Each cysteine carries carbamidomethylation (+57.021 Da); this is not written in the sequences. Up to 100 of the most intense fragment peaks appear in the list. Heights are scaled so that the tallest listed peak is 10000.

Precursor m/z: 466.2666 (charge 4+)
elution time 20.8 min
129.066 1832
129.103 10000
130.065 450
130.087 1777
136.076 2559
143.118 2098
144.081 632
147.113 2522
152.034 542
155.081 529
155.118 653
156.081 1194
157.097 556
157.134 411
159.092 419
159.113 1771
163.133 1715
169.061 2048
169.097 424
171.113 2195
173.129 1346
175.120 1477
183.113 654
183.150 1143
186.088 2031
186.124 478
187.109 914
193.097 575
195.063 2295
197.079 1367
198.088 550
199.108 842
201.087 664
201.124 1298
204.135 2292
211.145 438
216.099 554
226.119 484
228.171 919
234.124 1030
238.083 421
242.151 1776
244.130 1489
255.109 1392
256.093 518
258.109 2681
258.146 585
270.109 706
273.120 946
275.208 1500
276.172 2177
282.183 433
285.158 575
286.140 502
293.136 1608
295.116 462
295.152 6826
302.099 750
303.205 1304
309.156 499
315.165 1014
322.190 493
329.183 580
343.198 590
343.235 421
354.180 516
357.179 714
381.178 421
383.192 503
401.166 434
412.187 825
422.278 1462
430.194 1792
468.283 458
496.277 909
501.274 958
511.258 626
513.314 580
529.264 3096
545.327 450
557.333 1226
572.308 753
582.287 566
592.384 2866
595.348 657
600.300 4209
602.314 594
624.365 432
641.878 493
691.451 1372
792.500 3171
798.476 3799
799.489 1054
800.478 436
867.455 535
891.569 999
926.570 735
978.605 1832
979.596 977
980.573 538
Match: KDGEVAVGQSVTVGIFKK (very strong)
Chemical formula: C83H140N22O26
Calculated monoisotopic mass: 1861.0309 Da
Bonds covered: 12 of 17
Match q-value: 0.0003
Measured neutral mass: 1861.037 Da
Order not fixed by the main ion series: K1-D2, G3-E4, V7-Q9, G14-I15
Peak labels:
129.103 y1-H2O
130.087 y1-NH3
147.113 y1
226.119 b2-H2O
244.130 b2
255.109 internal GQS-H2O
258.146 internal TVG
273.120 internal GQS
275.208 y2
285.158 internal VGQ
286.140 internal GEV
302.099 internal DGE
315.165 internal QSV
357.179 internal GEVA
401.166 internal DGEV
412.187 b4-H2O
422.278 y3
430.194 b4
529.264 b5
572.308 a6
582.287 b6-H2O
592.384 y5
600.300 b6
691.451 y6
792.500 y7
891.569 y8
978.605 y9
Probably co-isolated: IGAEVKPGDILVGK, charge 3, m/z 465.95; its peaks: b2 171.113, y2 204.135, b3 242.151, y3 303.205, y8 798.476, b9 867.455, y9 926.570

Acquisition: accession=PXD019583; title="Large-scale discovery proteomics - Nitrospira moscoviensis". This sample is of Nitrospira moscoviensis origin. The sample: strain: M-1; genome: NZ_CP011801.1; material: cells; medium: NOB mineral salts medium with nitrite; setting: membrane bioreactor, steady state; extract: membrane protein fraction (DDM solubilised). Protease: trypsin. Data acquired on Q Exactive.